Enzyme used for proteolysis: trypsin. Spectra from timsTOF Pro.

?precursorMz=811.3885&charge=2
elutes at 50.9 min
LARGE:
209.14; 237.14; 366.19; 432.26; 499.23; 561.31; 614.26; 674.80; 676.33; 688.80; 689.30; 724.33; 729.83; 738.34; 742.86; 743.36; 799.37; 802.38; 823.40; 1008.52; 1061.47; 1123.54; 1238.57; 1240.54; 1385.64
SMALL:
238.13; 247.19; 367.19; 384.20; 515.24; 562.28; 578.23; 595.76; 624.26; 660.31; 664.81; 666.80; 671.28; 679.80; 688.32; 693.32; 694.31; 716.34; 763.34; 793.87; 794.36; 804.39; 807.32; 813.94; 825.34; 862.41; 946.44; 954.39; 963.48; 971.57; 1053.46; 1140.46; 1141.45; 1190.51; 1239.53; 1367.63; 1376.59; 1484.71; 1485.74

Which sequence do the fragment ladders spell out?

With a charge of 2+, the precursor at m/z 811.3885 amounts to 1620.762 Da as a neutral molecule.

y ions in order from the C-terminus, measured from water plus a proton (19.018):
y ion 432.26: +413.24 = an open gap
y ion 561.31: +129.05 = E
y ion 676.33: +115.02 = D
y ion 823.40: +147.07 = F
y ion 1008.52: +185.12 = tentatively G + K, order unknown
y ion 1123.54: +115.02 = D
y ion 1238.57: +115.03 = D
y ion 1385.64: +147.07 = F
y ion 1484.71: +99.07 = V
Gap from the last y ion to MH+: 137.06 = H

b-ion series, N-terminus onward, starting at 1.007 (a proton):
b2 237.14: +236.13 = tentatively H + V, order unknown
b3 384.20: +147.06 = F
b4 499.23: +115.03 = D
b5 614.26: +115.03 = D
b6 671.28: +57.02 = G
b7 799.37: +128.09 = K
b8 946.44: +147.07 = F
b9 1061.47: +115.03 = D
b10 1190.51: +129.04 = E
b11 1376.59: +186.08 = W
What remains between the final b ion and the whole peptide (MH+, less water)? 227.17 = tentatively K + V, order unknown

Combined: HVFDDGKFDEW[227.17]. These steps give only the mass of each gap.

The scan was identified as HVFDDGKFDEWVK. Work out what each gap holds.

227.17 Da is VK, whose residues add up to 227.163.
The whole peptide comes to 1620.757 Da, against 1620.762 measured.

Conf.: 0.99
Peak assignments:
* 209.14 = a(2)
* 237.14 = b(2)
* 366.19 = b(3)-H2O
* 384.20 = b(3)
* 432.26 = y(3)
* 499.23 = b(4)
* 561.31 = y(4)
* 562.28 = y(9)^2
* 578.23 = internal FDEW
* 595.76 = b(10)^2
* 614.26 = b(5)
* 671.28 = b(6)
* 676.33 = y(5)
* 679.80 = b(11)-H2O^2
* 688.80 = b(11)^2
* 689.30 = b(11)^2+i
* 693.32 = y(11)^2
* 729.83 = b(12)-NH3^2
* 738.34 = b(12)^2
* 742.86 = y(12)^2
* 743.36 = y(12)^2+i
* 799.37 = b(7)
* 802.38 = precursor-H2O^2
* 823.40 = y(6)
* 946.44 = b(8)
* 1008.52 = y(8)
* 1061.47 = b(9)
* 1123.54 = y(9)
* 1190.51 = b(10)
* 1238.57 = y(10)
* 1367.63 = y(11)-H2O
* 1376.59 = b(11)
* 1385.64 = y(11)
* 1484.71 = y(12)